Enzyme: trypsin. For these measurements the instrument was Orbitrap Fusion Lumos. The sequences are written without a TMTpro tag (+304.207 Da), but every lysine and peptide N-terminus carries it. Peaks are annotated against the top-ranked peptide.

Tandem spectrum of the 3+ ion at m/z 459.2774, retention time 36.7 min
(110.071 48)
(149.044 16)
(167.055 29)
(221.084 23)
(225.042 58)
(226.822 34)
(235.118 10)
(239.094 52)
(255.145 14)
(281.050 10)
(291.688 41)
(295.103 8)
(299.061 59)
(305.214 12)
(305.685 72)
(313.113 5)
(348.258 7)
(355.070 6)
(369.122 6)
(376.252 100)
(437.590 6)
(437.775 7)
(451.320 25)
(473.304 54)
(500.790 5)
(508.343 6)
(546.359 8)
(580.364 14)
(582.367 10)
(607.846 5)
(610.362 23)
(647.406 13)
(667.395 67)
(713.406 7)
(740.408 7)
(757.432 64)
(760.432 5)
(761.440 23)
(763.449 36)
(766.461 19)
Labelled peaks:
y1 +K: 451.320
y2 +E: 580.364
y3 +S: 667.395
y4 +V: 766.461
y6++ +PH: 500.790
b1 +A: 376.252
b2 +P: 473.304
b3 +H: 610.362
b3++: 305.685
a1: 348.258
a3: 582.367
internal PH: 235.118
H immonium: 110.071
intact tag: 305.214
Match: APHVSEK (prob. 99%)
Elemental formula: C49[13C]14H104N12[15N]4O17
Precursor error: -0.9 ppm
Share of listed intensity explained: 46%
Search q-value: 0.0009
Measured neutral mass: 1374.810 Da
Stretches of unproven order: none